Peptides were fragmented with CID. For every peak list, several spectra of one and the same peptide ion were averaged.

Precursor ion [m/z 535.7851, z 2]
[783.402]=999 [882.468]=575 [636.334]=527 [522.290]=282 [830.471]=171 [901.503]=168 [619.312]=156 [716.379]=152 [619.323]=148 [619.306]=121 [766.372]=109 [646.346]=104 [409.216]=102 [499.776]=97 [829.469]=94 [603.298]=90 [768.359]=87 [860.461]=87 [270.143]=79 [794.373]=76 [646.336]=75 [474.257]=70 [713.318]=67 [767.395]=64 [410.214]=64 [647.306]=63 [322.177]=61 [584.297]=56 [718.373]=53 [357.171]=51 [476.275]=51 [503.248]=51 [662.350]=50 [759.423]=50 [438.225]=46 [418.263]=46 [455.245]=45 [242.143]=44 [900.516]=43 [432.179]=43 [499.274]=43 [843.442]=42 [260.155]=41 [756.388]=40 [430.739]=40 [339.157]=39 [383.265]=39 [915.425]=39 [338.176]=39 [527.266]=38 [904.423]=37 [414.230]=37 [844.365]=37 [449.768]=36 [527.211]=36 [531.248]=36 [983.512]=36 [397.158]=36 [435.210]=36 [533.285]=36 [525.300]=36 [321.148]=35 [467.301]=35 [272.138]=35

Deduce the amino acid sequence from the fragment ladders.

With m/z 535.7851 and charge 2+, the precursor has a neutral mass of 1069.556 Da.

Start at 19.018 (water plus a proton) and follow the y series from the C-terminus:
y2 338.176: +319.158 = a gap, perhaps R + Y
y3 409.216: +71.040 = A
y4 522.290: +113.074 = L/I
y5 636.334: +114.044 = N
y6 783.402: +147.068 = F
y7 882.468: +99.066 = V
y8 983.512: +101.044 = T
Difference between MH+ and the last y ion: 87.05 = S

These steps get as far as STVFNLA[319.158 Da], leaving the gaps open. L is written for L/I.

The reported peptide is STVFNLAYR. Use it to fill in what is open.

319.158 = YR (calculated 319.164)
Its calculated mass is 1069.556 Da, and the precursor gives 1069.556.

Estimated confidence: secure
Peak labels: y6 (783.402) | y7 (882.468) | y5 (636.334) | y4 (522.290) | y5-NH3 (619.306) | y6-NH3 (766.372) | y3 (409.216) | b3-H2O (270.143) | int(VFNL) (474.257) | a3 (260.155) | y2 (338.176) | p-NH3 2+ (527.266) | b5-H2O (531.248) | y8 (983.512) | b4 (435.210) | y2-NH3 (321.148)